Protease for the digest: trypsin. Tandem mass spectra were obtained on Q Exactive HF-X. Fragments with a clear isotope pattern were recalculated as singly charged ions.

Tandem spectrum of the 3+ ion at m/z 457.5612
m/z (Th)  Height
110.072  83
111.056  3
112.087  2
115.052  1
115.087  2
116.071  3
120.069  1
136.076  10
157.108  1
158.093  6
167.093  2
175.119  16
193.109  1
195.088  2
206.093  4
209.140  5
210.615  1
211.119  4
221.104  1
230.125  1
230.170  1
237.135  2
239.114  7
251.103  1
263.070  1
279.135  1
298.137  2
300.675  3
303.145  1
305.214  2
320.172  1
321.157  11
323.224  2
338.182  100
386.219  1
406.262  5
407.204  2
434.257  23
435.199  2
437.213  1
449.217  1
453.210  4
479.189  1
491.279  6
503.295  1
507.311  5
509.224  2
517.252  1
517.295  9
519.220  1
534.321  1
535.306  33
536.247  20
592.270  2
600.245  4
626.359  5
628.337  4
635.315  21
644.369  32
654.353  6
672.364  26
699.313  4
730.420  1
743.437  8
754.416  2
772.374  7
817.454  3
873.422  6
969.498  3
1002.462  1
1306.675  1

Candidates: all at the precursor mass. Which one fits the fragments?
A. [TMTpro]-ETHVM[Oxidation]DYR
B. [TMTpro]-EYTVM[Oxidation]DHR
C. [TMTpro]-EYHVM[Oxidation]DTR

A. The b and y ion matches total 10 for A, 2 for B and 2 for C.

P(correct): 99%
Fragment matches: imm H 110.07, imm R-17 112.09, imm Y 136.08, y1-18 157.11, y1-17 158.09, y1 175.12, internal-HV-28 209.14, internal-TH-28 211.12, internal-TH-18 221.10, internal-HV 237.14, internal-TH 239.11, internal-M[Oxidation]D 263.07, intact tag 305.21, y2-18 320.17, y2-17 321.16, y2 338.18, b4^2 386.22, a1 406.26, b1 434.26, y3-18 435.20, y3 453.21, a2 507.31, b6^2 517.25, b2-18 517.30, b2 535.31, y4-64 536.25, y4 600.25, y5-64 635.32, a3 644.37, b3-18 654.35, b3 672.36, y5 699.31, y6-64 772.37, y7-64 873.42, b6-64 969.50